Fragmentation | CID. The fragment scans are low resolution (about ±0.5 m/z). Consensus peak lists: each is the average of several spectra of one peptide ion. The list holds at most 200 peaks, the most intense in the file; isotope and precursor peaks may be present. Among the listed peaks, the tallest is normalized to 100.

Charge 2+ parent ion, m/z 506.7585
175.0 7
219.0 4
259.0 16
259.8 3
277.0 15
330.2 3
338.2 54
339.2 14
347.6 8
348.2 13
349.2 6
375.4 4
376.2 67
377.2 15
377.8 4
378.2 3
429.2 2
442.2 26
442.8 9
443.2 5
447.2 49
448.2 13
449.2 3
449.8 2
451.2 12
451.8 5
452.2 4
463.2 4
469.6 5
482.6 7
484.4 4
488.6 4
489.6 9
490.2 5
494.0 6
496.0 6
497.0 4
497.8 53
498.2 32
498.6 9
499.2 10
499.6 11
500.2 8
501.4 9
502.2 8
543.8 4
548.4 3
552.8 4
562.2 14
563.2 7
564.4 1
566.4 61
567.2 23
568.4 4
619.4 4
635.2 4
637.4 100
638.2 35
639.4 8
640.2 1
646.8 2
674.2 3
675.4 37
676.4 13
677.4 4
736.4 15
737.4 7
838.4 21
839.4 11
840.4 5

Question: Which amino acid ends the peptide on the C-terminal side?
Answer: R, that is, arginine.

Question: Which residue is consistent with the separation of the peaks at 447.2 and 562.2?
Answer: The separation is 115.0, consistent with aspartate (D) at residue mass 115.0.

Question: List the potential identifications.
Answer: (ac)-SFVADLYR
Est. probability: 99%

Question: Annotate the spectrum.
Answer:
- 175.0: y1
- 338.2: y2
- 451.2: y3
- 566.4: y4
- 637.4: y5
- 736.4: y6
- 442.2: y7++
- 277.0: b2
- 376.2: b3
- 447.2: b4
- 562.2: b5
- 675.4: b6
- 838.4: b7
- 548.4: y4-H2O
- 619.4: y5-H2O
- 259.0: b2-H2O
- 429.2: b4-H2O
- 348.2: a3
- 497.8: precursor-H2O++
- 377.2: b3 M+1
- 448.2: b4 M+1
- 563.2: b5 M+1
- 676.4: b6 M+1
- 737.4: y6 M+1
- 839.4: b7 M+1

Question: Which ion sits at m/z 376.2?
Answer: You are looking at b3 at m/z 376.2, which corresponds to the first 3 residues (SFV), charge 1+.

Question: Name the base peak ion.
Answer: That's y5 at m/z 637.4, in other words the last 5 residues (ADLYR), charge 1+.